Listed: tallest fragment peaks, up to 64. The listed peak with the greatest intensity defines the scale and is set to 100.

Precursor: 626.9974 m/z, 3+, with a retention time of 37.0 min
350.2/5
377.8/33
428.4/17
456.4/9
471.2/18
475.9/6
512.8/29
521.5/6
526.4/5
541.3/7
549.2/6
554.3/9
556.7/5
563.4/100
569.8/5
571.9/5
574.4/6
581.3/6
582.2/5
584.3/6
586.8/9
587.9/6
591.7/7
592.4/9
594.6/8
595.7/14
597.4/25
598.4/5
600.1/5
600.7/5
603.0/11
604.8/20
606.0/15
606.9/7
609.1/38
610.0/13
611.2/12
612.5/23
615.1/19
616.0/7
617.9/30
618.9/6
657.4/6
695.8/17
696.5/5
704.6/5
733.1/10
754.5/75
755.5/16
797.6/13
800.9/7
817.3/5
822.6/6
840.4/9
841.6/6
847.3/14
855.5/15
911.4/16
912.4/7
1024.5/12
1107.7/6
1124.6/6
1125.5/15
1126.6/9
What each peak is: 471.2 = y4; 657.4 = y6; 754.5 = y7; 377.8 = y7²⁺; 855.5 = y8; 428.4 = y8²⁺; 840.4 = b9; 911.4 = b10; 456.4 = b10²⁺; 1024.5 = b11; 512.8 = b11²⁺; 1125.5 = b12; 563.4 = b12²⁺; 733.1 = y15-H2O²⁺; 797.6 = y16-H2O²⁺; 603.0 = b13-H2O²⁺; 800.9 = b17-H2O²⁺; 554.3 = a7 or b12-H2O²⁺; 755.5 = y7 M+1; 841.6 = b9 M+1; 912.4 = b10 M+1; 1126.6 = b12 M+1
Peptide matches:
#1 APVEGAGEEALTPSVPINK (90%)
Calculated mass: 1877.9735 Da; Precursor error: -1.6 ppm; Share of listed intensity explained: 51%; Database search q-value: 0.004; Protein match: DNA topoisomerase 2-beta (TOP2B, Q02880); Organism: Homo sapiens; Measured neutral mass: 1877.970 Da; Peptide ends: one end was not made by the enzyme; Residues whose order the peaks leave open: A1-E9, S14-V15, P16-K19

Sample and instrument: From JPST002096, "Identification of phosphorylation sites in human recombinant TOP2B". Source species: Homo sapiens. The study asks how ERK1 and ERK2 regulate TOP2B during immediate early gene transcription. Recombinant deubiquitinated human TOP2B purified from HEK293 cells was phosphorylated in vitro by ERK1 or ERK2 forms, or given kinase storage buffer only, and the TOP2B gel band was analysed to map phosphorylation sites. Sample conditions: strain: HEK293 (protein source); material: recombinant deubiquitinated TOP2B protein, gel band; treatment: ERK2 kinase; method: nano C18 LC-MS/MS, LTQ-Orbitrap Velos Pro, CID top-10. The sample was digested using trypsin. Fragmentation by CID. Expect fragment mass errors of up to 0.5 m/z.